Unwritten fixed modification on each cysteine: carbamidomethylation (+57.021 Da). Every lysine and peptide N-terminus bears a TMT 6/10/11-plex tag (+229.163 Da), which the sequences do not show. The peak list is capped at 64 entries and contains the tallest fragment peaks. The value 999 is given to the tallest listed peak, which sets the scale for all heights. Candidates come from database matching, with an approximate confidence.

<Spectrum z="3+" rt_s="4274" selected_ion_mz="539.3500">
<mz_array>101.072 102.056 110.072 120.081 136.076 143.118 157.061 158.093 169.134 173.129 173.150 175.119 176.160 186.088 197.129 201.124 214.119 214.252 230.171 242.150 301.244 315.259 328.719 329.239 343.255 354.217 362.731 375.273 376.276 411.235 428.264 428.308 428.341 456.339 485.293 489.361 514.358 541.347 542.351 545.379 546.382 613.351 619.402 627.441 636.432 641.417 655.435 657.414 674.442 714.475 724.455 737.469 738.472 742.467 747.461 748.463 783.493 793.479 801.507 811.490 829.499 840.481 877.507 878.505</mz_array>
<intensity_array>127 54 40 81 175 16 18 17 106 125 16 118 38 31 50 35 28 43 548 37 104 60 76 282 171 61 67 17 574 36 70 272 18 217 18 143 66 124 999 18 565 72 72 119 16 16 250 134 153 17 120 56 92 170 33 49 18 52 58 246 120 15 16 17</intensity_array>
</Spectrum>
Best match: VVNISSLQGLK - 0.90
Modifications: only the fixed ones; Molecular formula: C67[13C]8H132N16[15N]2O20; Calculated monoisotopic mass: 1615.0074 Da; Precursor mass error: +12.8 ppm; Share of listed intensity explained: 71%; Protein: Carbonyl reductase [NADPH] 3 (Cbr3, Q8K354)
Annotated peaks:
immonium Q 101.072
int(QG-CO) 158.093
int(IS-CO) 173.129
int(QG) 186.088
int(IS) 201.124
int(VN) 214.119
intact tag 230.171
int(LQ) 242.150
a1 301.244
b1 329.239
y1 376.276
b2 428.308
y2 489.361
a3 514.358
b3 542.351
y3 546.382
a4 627.441
b4 655.435
y4-NH3 657.414
y4 674.442
a5 714.475
b5-H2O 724.455
b5 742.467
a6 801.507
b6-H2O 811.490
b6 829.499

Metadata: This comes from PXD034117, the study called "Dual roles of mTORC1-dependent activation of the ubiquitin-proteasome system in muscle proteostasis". The sample is from Mus musculus. Sample details: material: skeletal muscle. The protease here was trypsin. Instrument for these spectra: Q Exactive HF.